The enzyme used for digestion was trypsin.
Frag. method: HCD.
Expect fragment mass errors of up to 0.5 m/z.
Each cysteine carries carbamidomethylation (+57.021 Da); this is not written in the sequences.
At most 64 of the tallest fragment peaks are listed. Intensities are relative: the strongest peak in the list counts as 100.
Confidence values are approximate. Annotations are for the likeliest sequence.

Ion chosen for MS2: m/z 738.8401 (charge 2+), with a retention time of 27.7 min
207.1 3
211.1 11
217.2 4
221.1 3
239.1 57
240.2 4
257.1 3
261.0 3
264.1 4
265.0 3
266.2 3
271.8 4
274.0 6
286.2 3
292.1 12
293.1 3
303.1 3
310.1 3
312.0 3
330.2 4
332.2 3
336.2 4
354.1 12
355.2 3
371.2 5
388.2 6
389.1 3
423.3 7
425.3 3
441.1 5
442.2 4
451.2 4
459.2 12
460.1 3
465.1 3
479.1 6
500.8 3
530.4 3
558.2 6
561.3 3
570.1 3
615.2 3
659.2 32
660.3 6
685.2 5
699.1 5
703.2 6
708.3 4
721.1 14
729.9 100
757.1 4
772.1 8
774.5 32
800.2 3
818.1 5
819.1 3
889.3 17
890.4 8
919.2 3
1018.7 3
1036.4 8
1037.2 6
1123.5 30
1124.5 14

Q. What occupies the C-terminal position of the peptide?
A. That is arginine (R).

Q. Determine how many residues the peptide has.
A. It has 13 residues.

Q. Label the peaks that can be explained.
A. a_2 (211.1), b_2-H2O (221.1), b_2 (239.1), y_2-NH3 (257.1), y_2 (274.0), y_6++ (330.2), b_3-H2O (336.2), b_3 (354.1), b_3 13C (355.2), y_3-NH3 (371.2), y_3 (388.2), b_4 (441.1), y_4 (459.2), y_4 13C (460.1), y_5 (558.2), b_5-H2O (570.1), y_6 (659.2), y_6 13C (660.3), b_6-H2O (685.2), b_6 (703.2), precursor-H2O++ (729.9), y_7 (774.5), b_7-H2O (800.2), y_8 (889.3), y_8 13C (890.4), b_8 (919.2), y_9 (1036.4), y_10 (1123.5), y_10 13C (1124.5)

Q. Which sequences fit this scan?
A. HTDSFDDTVANVR (near certain, 99%)

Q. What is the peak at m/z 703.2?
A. The ion b_6 gives the peak at m/z 703.2; it corresponds to the first 6 residues (HTDSFD), charge 1+.